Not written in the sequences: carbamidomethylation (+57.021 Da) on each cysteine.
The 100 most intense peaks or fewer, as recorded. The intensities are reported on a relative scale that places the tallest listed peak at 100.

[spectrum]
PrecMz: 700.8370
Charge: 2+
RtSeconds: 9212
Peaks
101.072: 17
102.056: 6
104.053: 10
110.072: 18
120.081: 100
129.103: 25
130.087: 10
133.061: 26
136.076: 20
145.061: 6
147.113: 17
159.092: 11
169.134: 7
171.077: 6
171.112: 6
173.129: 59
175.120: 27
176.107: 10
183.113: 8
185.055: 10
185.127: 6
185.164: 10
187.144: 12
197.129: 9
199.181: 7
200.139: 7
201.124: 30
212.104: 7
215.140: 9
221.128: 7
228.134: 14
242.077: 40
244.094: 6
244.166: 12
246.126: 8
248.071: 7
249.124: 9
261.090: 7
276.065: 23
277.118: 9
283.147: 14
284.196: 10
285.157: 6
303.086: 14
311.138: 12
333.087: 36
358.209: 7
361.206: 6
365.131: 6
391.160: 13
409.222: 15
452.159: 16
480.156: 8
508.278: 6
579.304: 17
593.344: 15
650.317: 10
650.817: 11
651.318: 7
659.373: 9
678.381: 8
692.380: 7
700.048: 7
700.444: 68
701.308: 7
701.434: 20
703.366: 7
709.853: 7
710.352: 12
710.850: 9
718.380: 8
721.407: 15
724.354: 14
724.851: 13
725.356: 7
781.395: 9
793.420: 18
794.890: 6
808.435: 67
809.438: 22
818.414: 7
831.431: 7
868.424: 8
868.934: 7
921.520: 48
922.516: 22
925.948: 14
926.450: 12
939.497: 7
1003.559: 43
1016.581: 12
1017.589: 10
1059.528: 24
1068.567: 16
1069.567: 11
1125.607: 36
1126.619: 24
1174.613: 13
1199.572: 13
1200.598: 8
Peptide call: DCGFLSQALSFR (confidence 0.99)
Modified residues: only the fixed ones | Formula: C61H93N17O19S | Matched intensity: 33% | Protein: Disks large homolog 4 (DLG4, P78352) | Order not fixed by the main ion series: D1-C2, A8-L9, S10-F11
Peak assignments: imm. Q 101.072, imm. F 120.081, y1 175.120, a2 248.071, b2 276.065, b3 333.087, y6++ 361.206, internal-CGF 365.131, y3 409.222, a4 452.159, b4 480.156, y5 593.344, y6 721.407, y7 808.435, y7 isotope 809.438, y8 921.520, y8 isotope 922.516, y10 1125.607, y10 isotope 1126.619

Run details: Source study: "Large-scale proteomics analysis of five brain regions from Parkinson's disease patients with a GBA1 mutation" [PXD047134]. Sample species: Homo sapiens. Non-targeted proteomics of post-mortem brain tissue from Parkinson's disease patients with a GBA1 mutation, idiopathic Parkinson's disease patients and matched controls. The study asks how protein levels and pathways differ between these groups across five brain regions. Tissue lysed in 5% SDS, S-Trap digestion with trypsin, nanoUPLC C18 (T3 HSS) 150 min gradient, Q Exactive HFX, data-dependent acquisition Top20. Experimental condition: material: brain tissue; clinical group: idiopathic Parkinson's disease. Digest: trypsin. Precursors were fragmented using HCD.